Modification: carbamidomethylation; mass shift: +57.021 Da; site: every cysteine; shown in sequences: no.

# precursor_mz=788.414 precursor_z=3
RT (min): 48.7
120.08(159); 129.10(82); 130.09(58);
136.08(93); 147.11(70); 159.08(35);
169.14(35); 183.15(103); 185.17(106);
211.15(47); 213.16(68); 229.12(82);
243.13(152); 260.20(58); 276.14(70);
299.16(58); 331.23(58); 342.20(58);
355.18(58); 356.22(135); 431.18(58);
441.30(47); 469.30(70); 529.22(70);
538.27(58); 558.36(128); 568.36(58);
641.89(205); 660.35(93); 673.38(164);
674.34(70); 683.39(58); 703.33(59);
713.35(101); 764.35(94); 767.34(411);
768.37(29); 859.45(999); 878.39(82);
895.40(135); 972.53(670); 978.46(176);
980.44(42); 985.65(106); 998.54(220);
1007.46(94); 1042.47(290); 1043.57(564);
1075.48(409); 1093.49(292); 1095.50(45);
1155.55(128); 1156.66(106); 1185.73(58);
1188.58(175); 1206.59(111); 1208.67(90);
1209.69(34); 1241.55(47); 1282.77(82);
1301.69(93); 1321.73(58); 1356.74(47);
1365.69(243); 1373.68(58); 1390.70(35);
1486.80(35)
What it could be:
  LELLVDSVEPLIFQWM(+15.99)ETGK, 99%
Formula: C109H171N23O33S | Calculated monoisotopic mass: 2362.2130 Da | Intensity explained: 31% | Taxon: Cucumis melo | Observed mass: 2362.220 Da | Stretches of unproven order: L1-E2, S7-E9, P10-L11, W15-G19
Marked peaks: y_6 = 767.34 | y_8 = 1042.47 | y_11 = 1365.69 | b_9 = 998.54 | y_8-CH4SO = 978.46 | Imm-F = 120.08 | b_2 = 243.13 | y_7 = 895.40 | b_3 = 356.22 | y_9 = 1155.55 | y_11-CH4SO = 1301.69 | b_11 = 1208.67 | y_7-NH3 = 878.39 | y_1-H2O = 129.10 | y_1 = 147.11 | b_4 = 469.30 | y_11-H2O++ = 674.34 | b_6 = 683.39 | b_5 = 568.36

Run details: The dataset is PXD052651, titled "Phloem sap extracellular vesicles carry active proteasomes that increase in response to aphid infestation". The biological source of the sample is Cucumis melo var. momordica. Digested with trypsin. For these measurements the instrument was TripleTOF 5600.